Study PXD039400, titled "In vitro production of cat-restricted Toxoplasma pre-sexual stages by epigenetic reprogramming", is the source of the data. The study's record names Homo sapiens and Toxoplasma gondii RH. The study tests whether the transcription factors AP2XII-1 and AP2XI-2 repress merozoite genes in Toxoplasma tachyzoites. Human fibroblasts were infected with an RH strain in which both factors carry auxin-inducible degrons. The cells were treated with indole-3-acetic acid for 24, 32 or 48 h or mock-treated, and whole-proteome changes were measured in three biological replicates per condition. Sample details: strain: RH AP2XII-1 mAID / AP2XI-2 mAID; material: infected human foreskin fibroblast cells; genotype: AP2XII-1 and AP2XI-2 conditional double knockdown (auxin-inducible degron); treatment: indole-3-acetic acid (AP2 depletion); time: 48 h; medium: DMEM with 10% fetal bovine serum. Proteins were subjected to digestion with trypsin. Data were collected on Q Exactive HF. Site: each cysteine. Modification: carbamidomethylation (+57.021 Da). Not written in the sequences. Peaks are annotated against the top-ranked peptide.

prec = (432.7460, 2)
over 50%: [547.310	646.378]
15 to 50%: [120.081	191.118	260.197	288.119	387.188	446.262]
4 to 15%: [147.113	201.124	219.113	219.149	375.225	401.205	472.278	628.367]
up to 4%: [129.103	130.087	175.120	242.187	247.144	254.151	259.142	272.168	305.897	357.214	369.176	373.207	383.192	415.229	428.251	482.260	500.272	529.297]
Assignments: 147.11 -> y1 +K, 260.20 -> y2 +L, 375.23 -> y3 +D, 446.26 -> y4 +A, 547.31 -> y5 +T, 646.38 -> y6 +V, 219.11 -> b2 +AF, 129.10 -> y1-H2O, 130.09 -> y1-NH3, 242.19 -> y2-H2O, 357.21 -> y3-H2O, 428.25 -> y4-H2O, 529.30 -> y5-H2O, 628.37 -> y6-H2O, 191.12 -> a2, 201.12 -> int. VT, 219.15 -> int. FV-CO, 247.14 -> int. FV, 288.12 -> int. TAD, 387.19 -> int. VTAD, 401.21 -> int. TADL, 120.08 -> imm. F
Likeliest peptide: AFVTADLK
ID confidence: high, 99%
Modified residues: none | Molecular formula: C40H65N9O12 | Monoisotopic mass: 863.4753 Da | Explained intensity: 93% | Backbone bonds with an ion: 6 of 7 | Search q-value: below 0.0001 | From protein: Micronemal protein 1 galectin-like domain-containing protein (BN1205_034010, B9QG92) | Location: 336-343 | Organism: Toxoplasma gondii | Residues whose order the peaks leave open: A1-F2